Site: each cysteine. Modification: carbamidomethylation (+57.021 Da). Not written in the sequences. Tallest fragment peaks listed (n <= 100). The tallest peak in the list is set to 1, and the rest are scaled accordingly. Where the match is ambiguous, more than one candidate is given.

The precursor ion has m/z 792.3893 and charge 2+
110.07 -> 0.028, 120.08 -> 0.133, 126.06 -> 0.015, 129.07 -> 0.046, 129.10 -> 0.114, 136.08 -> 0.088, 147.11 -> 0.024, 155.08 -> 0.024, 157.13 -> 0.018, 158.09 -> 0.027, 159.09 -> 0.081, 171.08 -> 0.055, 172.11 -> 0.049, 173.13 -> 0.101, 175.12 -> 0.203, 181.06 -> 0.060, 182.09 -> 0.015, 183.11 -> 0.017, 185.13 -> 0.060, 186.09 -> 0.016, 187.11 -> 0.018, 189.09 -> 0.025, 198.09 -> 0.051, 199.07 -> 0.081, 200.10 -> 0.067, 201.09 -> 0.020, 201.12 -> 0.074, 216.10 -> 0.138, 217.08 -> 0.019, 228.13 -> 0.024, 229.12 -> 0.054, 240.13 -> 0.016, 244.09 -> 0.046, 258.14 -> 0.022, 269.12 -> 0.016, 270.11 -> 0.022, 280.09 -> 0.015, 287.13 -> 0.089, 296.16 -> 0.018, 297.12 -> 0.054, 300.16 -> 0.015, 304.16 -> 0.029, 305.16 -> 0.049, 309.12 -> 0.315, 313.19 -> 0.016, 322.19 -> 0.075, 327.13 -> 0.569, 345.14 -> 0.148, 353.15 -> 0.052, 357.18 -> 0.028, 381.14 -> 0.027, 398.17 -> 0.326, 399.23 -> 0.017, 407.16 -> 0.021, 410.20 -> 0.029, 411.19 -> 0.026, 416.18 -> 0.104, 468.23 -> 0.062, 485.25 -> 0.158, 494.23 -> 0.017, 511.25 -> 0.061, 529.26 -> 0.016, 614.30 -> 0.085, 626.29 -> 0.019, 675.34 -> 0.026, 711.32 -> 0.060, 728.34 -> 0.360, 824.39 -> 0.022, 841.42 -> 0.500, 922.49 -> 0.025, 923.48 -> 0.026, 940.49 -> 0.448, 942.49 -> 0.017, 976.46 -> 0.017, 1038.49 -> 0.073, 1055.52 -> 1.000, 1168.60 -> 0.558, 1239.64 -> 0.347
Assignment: ESQALDVLNEYFR, 99%
Chemical formula: C70H106N18O24
Mass error: +0.8 ppm
Intensity explained: 81%
Backbone bonds with an ion: 11 of 12
Source protein: 40S ribosomal protein S12 (DPMN_089879, A0A9D4KXU1)
Protein's organism: Dreissena polymorpha
Stretches of unproven order: E1-S2
Fragment assignments:
- imm(F), 120.08
- imm(Y), 136.08
- int AL-CO, 157.13
- y1-NH3, 158.09
- int QA-CO, 172.11
- y1, 175.12
- int AL, 185.13
- a2, 189.09
- int SQ-H2O, 198.09
- b2-H2O, 199.07
- int QA, 200.10
- int LD-CO, 201.12
- int SQ, 216.10
- b2, 217.08
- int LN, 228.13
- int LD, 229.12
- int NE, 244.09
- int SQA-H2O, 269.12
- int SQA, 287.13
- int ALD, 300.16
- y2-NH3, 305.16
- int QAL, 313.19
- y2, 322.19
- b3-H2O, 327.13
- b3, 345.14
- int LNE, 357.18
- b4-H2O, 398.17
- int ALDV, 399.23
- int NEY, 407.16
- b4, 416.18
- y3-NH3, 468.23
- y3, 485.25
- b5-H2O, 511.25
- b5, 529.26
- y4, 614.30
- y11-H2O 2+, 675.34
- y5, 728.34
- y6-NH3, 824.39
- y6, 841.42
- y7, 940.49
- y8-NH3, 1038.49
- y8, 1055.52
- y9, 1168.60
- y10, 1239.64

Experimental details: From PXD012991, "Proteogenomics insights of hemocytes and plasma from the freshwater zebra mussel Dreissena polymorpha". The sample is from Dreissena polymorpha. The enzyme used for digestion was trypsin. Note that the instrument was Q Exactive.